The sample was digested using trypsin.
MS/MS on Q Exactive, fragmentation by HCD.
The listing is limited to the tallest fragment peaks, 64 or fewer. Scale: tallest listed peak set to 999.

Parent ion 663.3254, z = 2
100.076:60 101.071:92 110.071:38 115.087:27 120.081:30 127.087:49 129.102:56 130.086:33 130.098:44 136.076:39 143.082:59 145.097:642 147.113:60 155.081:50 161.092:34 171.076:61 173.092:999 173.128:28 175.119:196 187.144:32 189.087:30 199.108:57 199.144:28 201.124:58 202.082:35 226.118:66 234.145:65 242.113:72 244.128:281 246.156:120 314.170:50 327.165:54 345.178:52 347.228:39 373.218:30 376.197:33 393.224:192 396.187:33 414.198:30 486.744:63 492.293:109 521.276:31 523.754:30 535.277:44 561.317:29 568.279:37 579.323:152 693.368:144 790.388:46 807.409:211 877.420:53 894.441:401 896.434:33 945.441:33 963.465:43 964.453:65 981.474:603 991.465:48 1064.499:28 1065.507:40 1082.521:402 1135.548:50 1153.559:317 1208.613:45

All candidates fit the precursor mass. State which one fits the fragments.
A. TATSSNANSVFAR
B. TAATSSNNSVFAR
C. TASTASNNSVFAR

TAATSSNNSVFAR, labeled B. The matched b and y ions number 8 for A, 14 for B and 10 for C.

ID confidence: 99%
Assignments: 115.09 -> int. AA-CO, 120.08 -> F immonium, 143.08 -> int. AA, 145.10 -> a(2), 155.08 -> b(2)-H2O, 161.09 -> int. TS-CO, 171.08 -> int. TS-H2O, 173.09 -> b(2), 175.12 -> y(1), 189.09 -> int. TS, 202.08 -> int. SN, 226.12 -> b(3)-H2O, 244.13 -> b(3), 246.16 -> y(2), 327.17 -> b(4)-H2O, 345.18 -> b(4), 376.20 -> y(3)-NH3, 393.22 -> y(3), 414.20 -> b(5)-H2O, 492.29 -> y(4), 561.32 -> y(5)-H2O, 568.28 -> y(11)-H2O 2+, 579.32 -> y(5), 693.37 -> y(6), 790.39 -> y(7)-NH3, 807.41 -> y(7), 877.42 -> y(8)-NH3, 894.44 -> y(8), 963.47 -> y(9)-H2O, 964.45 -> y(9)-NH3, 981.47 -> y(9), 1082.52 -> y(10), 1135.55 -> y(11)-H2O, 1153.56 -> y(11)